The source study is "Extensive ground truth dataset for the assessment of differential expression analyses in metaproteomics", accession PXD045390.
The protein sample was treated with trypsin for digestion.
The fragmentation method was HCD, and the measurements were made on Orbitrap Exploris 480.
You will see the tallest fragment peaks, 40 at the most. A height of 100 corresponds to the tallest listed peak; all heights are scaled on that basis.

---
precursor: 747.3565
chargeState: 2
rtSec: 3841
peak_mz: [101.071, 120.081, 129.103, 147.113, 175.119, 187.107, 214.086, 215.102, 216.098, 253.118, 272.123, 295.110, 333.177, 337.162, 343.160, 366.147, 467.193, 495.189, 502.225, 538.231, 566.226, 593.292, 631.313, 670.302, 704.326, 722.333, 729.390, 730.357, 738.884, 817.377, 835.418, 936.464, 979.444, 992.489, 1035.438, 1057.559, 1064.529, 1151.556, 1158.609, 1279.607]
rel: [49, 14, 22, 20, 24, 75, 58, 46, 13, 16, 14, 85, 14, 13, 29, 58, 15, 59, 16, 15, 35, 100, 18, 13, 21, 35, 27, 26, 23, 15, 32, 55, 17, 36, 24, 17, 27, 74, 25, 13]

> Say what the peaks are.
101.071 [imm(Q)], 129.103 [y1-H2O], 147.113 [y1], 187.107 [a2], 215.102 [b2], 216.098 [int(QS)], 333.177 [y3], 343.160 [b3], 593.292 [y5], 704.326 [y6-H2O], 722.333 [y6], 835.418 [y7], 936.464 [y8], 1064.529 [y9], 1151.556 [y10], 1279.607 [y11]

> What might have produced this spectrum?
  DVQSQTLEPYGEK (prob. 0.99)

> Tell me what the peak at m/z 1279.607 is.
For m/z 1279.607, the assignment is y11: the last 11 residues (QSQTLEPYGEK), charge 1+.

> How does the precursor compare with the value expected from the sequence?
Using the theoretical m/z of 747.3596, one obtains an error of -4.1 ppm.